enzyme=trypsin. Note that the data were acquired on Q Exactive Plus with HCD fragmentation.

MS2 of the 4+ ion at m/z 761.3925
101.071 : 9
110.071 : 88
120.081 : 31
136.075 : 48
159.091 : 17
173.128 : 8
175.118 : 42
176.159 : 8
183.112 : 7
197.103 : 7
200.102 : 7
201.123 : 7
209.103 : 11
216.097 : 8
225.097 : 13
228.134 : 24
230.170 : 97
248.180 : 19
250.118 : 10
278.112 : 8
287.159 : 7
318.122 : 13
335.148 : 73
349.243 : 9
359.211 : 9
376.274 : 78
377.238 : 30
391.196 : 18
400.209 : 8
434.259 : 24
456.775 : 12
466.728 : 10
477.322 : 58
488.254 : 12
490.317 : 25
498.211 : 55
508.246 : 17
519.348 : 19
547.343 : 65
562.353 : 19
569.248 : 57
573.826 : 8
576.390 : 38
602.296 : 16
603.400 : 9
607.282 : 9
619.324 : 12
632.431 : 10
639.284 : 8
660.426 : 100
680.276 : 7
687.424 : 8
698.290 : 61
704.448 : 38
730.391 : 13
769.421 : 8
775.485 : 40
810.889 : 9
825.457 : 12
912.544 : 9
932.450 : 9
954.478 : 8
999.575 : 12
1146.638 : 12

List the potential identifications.
EENK(tmt)SDM(ox)NTVLNYIFSHAQVTK(tmt) (99%)

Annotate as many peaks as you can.
m/z 101.07: imm(Q)
m/z 110.07: imm(H)
m/z 120.08: imm(F)
m/z 136.08: imm(Y)
m/z 230.17: tag ion
m/z 376.27: y1
m/z 391.20: internal LNY
m/z 400.21: b5-H2O++
m/z 456.78: y6++
m/z 466.73: b6++
m/z 477.32: y2
m/z 573.83: y8++
m/z 576.39: y3
m/z 639.28: b9-NH3++
m/z 687.42: y4-NH3
m/z 704.45: y4
m/z 730.39: b4
m/z 775.49: y5
m/z 810.89: b12++
m/z 825.46: y12++
m/z 912.54: y6
m/z 932.45: b6
m/z 999.58: y7
m/z 1146.64: y8

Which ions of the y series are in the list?
y1, y2, y3, y4, y5, y6, y7, y8 and y12.

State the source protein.
Acetyl-CoA carboxylase 1 (Acaca, Q5SWU9), residues 1014 to 1035.

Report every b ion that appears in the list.
b4, b6 and b12.